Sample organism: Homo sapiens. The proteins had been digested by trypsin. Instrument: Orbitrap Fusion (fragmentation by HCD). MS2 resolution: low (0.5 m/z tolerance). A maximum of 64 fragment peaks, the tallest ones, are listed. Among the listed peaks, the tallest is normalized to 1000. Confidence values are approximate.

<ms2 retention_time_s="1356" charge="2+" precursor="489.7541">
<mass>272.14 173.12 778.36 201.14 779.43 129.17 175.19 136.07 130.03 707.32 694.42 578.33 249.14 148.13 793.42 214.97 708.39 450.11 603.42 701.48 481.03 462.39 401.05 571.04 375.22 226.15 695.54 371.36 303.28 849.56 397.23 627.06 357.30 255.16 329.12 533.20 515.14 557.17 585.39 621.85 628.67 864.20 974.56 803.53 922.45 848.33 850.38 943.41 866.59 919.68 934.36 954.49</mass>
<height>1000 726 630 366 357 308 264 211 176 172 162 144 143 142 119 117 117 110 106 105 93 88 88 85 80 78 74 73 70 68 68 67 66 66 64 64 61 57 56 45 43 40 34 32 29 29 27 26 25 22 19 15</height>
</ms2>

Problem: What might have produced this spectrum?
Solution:
1. SLAEQFQR | 99%

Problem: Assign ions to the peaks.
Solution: 272.14: b3 | 173.12: a2 | 778.36: y6 | 201.14: b2 | 779.43: y6 isotope | 175.19: y1 | 707.32: y5 | 578.33: y4 | 450.11: y3 | 481.03: precursor-H2O 2+ | 401.05: b4 | 303.28: y2 | 255.16: b3-NH3

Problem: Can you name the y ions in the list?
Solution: y1, y2, y3, y4, y5 and y6.

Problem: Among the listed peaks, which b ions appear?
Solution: b2, b3 and b4.